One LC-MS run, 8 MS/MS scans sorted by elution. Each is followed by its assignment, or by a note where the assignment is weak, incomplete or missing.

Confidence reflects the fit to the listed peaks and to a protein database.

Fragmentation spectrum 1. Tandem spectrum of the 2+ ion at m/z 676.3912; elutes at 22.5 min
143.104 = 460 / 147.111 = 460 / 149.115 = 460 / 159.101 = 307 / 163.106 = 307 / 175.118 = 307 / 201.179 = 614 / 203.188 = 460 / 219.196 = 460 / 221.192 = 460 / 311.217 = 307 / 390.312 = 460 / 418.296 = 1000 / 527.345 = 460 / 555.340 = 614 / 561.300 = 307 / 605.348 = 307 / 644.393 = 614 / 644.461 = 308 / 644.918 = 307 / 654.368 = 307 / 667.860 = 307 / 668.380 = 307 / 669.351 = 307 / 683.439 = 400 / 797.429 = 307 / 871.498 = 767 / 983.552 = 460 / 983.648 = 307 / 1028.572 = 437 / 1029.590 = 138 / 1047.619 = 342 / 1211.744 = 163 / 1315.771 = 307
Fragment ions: -
What it could be: no peptide assigned

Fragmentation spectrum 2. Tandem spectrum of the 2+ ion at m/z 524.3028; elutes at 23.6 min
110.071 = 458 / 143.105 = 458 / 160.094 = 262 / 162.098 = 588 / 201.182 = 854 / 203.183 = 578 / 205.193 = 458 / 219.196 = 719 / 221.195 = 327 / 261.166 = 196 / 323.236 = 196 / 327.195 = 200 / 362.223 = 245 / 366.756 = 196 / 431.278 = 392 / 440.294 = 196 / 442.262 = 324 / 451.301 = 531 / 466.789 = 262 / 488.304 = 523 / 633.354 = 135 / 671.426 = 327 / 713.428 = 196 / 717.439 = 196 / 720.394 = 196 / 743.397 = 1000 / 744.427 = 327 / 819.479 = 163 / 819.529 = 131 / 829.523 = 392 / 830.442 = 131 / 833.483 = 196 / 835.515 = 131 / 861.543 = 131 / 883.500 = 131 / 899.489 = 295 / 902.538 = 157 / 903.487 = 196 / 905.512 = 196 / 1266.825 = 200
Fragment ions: -
What it could be: no confident match

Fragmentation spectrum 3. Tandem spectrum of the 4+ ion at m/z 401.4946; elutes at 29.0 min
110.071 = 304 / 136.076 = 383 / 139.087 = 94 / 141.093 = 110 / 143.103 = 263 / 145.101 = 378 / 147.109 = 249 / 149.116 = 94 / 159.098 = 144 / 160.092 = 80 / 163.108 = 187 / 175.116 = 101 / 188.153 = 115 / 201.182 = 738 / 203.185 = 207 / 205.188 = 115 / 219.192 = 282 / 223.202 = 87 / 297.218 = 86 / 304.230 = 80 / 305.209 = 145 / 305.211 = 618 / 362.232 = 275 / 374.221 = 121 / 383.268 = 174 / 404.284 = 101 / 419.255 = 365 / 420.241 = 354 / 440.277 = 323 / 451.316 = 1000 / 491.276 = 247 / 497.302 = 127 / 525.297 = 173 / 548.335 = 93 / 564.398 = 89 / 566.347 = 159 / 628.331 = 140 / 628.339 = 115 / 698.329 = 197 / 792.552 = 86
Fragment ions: -
What it could be: no reliable match

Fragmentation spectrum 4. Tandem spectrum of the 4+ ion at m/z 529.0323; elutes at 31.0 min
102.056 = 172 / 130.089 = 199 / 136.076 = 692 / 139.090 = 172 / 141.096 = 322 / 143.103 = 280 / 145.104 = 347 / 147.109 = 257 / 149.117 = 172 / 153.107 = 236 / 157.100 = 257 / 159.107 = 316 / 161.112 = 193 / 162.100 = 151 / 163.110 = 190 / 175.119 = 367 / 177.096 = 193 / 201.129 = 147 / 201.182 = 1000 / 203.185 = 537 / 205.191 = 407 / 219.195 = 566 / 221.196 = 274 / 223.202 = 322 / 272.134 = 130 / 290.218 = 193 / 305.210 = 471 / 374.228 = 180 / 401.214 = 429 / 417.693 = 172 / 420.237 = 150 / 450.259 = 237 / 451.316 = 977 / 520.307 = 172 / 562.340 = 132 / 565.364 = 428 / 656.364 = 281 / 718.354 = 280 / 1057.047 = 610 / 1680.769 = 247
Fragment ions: -
What it could be: unassigned

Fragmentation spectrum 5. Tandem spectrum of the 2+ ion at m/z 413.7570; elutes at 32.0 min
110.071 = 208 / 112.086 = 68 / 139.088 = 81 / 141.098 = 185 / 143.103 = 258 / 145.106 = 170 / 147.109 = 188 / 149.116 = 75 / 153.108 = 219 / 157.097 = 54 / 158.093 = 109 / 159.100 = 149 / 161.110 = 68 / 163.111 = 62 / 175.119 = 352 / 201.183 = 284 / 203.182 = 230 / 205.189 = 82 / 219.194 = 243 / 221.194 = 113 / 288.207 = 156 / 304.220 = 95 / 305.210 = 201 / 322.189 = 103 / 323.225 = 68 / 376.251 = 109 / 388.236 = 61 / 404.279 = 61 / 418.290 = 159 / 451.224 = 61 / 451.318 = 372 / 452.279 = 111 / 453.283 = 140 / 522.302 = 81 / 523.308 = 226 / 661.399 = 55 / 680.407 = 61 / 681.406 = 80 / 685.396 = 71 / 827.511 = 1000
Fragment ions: -
What it could be: not identified

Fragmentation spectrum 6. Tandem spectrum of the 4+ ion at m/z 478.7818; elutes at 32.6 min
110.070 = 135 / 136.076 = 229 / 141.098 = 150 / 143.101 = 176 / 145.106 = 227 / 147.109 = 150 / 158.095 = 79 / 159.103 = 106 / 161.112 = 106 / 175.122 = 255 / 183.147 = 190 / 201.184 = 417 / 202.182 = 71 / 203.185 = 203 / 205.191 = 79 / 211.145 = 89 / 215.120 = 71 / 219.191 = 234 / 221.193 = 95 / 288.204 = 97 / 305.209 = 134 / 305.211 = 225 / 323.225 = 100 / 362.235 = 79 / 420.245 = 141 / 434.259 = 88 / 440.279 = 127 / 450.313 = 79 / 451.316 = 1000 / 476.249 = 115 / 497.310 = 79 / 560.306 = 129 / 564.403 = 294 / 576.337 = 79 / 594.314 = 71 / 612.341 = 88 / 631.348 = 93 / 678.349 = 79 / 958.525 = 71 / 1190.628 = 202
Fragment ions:
- 451.316: y1+ +K[iTRAQ8plex]
- 564.403: y2+ +I
- 497.310: y7++
- 434.259: b1+ +[iTRAQ8plex]-E
- 560.306: b7++
- 1190.628: b8+ +A
- 631.348: b9++ +A
- 305.211: whole tag
What it could be:
1. [iTRAQ8plex]-ETVREAEAASIK[iTRAQ8plex], 80%

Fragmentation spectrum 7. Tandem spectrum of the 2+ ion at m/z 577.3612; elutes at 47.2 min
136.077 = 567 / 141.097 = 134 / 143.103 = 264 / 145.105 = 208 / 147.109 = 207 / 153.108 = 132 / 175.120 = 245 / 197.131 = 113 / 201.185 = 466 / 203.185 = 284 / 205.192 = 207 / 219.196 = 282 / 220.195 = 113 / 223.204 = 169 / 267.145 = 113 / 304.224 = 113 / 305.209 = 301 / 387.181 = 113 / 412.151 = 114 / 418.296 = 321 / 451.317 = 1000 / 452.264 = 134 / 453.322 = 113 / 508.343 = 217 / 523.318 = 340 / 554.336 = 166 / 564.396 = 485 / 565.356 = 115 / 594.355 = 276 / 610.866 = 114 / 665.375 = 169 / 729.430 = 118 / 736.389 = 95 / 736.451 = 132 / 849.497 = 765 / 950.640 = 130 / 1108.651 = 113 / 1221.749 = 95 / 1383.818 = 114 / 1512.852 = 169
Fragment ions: -
What it could be: none found

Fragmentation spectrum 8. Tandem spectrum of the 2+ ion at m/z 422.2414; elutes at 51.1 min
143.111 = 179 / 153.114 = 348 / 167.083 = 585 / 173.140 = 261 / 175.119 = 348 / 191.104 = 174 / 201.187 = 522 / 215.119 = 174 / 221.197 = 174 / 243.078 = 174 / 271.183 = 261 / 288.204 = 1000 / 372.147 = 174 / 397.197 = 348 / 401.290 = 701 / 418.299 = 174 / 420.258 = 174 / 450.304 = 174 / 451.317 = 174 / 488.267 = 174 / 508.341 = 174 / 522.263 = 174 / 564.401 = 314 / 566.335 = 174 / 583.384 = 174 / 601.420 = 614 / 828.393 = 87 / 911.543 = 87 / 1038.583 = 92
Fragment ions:
- 175.119: y1+ +R
- 288.204: y2+ +L
- 401.290: y3+ +L
What it could be:
1. [Acetyl]-MPATLLR, 40%

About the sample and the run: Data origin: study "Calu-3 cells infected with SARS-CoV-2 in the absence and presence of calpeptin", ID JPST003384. Sample origin: Homo sapiens. Experimental condition: strain: Calu-3; material: cells. Cleavage enzyme: trypsin. MS used: TripleTOF 5600.